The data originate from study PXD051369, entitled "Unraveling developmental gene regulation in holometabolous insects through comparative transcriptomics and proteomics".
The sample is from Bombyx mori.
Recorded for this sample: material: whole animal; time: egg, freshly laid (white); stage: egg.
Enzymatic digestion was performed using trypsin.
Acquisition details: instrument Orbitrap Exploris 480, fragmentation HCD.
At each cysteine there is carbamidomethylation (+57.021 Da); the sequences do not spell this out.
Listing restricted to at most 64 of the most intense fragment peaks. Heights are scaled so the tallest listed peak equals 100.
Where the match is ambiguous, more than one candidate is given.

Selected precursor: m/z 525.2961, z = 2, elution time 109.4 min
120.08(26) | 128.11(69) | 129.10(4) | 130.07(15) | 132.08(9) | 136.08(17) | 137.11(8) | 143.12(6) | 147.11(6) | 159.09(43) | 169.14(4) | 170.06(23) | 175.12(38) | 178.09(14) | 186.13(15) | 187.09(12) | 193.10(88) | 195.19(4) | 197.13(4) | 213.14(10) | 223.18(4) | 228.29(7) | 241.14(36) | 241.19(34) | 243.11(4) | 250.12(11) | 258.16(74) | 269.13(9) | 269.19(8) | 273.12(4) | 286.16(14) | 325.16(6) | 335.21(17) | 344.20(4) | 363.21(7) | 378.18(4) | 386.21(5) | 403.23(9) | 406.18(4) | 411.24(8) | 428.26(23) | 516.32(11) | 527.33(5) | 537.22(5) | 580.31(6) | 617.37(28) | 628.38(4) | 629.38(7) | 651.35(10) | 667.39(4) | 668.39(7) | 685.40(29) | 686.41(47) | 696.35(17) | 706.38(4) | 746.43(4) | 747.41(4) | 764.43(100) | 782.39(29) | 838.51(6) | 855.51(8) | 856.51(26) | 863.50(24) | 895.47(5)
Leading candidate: WVFTILDR
Chance of being right: 99%
Molecular formula: C51H76N12O12 | Theoretical neutral mass: 1048.5706 Da | Error: +6.7 ppm | Cleavages seen: 6 of 7 | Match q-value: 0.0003 | Residues whose order the peaks leave open: L6-D7
Explained peaks: 764.43 [y6], 258.16 [a2], 159.09 [immonium W], 175.12 [y1], 617.37 [y5], 120.08 [immonium F], 863.50 [y7], 286.16 [b2], 516.32 [y4], 403.23 [y3], 386.21 [y3-NH3], 746.43 [y6-H2O], 273.12 [y2-NH3], 747.41 [y6-NH3]